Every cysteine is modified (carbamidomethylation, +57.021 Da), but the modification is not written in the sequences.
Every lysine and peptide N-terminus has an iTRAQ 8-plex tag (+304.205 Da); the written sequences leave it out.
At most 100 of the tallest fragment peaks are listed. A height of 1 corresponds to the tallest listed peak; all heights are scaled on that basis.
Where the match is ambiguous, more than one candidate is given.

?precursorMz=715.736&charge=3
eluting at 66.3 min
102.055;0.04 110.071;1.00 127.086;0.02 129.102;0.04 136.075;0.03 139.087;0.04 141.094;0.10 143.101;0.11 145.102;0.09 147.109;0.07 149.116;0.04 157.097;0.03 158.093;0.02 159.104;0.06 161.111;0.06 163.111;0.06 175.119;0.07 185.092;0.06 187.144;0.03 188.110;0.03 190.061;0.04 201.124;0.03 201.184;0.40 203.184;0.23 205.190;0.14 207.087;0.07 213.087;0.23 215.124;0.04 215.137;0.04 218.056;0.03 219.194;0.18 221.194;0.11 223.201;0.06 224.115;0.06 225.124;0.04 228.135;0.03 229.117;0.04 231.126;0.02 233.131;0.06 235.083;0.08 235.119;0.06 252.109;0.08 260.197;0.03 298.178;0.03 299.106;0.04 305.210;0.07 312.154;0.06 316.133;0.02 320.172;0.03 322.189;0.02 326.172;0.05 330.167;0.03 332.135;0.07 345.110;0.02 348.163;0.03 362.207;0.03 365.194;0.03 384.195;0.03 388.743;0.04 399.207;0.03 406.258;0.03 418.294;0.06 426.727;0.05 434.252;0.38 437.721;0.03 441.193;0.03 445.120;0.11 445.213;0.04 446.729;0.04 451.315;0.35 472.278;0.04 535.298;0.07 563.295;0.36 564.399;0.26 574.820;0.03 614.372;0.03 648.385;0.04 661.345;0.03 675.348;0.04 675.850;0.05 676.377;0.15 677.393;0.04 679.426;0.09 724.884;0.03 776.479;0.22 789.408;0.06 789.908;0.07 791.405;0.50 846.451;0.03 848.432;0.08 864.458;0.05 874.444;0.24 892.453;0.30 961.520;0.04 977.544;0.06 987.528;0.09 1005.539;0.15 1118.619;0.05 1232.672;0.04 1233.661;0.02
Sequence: EELDTLLNHPDIK - firm
Chemical formula: C81[13C]14H157N23[15N]2O30
Calculated mass: 2144.1939 Da
Share of listed intensity explained: 60%
Bond coverage: 12 of 12
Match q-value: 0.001
Precursor neutral mass: 2144.186 Da
Stretches of unproven order: none
Peaks accounted for: 102.055 imm E, 110.071 imm H, 185.092 internal PD-CO, 187.144 internal TL-CO, 201.124 internal LD-CO, 213.087 internal PD, 215.137 internal TL, 224.115 internal NH-CO, 228.135 internal LN, 229.117 internal LD, 235.119 internal HP, 252.109 internal NH, 305.210 cleaved tag, 312.154 internal LDT-H2O, 326.172 internal PDI, 330.167 internal LDT, 365.194 internal LNH, 388.743 y(4)++, 406.258 a(1), 434.252 b(1), 451.315 y(1), 535.298 a(2), 563.295 b(2), 564.399 y(2), 648.385 a(3), 676.377 b(3), 679.426 y(3), 724.884 b(10)-H2O++, 776.479 y(4), 791.405 b(4), 864.458 a(5), 874.444 b(5)-H2O, 892.453 b(5), 977.544 a(6), 987.528 b(6)-H2O, 1005.539 b(6), 1118.619 b(7), 1232.672 b(8), 1233.661 b(8) M+1

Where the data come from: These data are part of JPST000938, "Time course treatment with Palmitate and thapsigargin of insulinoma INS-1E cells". Organism of origin: Rattus rattus. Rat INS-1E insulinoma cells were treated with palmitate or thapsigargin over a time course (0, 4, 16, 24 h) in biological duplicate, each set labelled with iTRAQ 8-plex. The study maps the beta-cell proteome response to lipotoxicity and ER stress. Sample details: material: INS-1E insulinoma cells; strain: INS-1E. Protein cleavage by trypsin. Setup: LTQ Orbitrap Velos, HCD.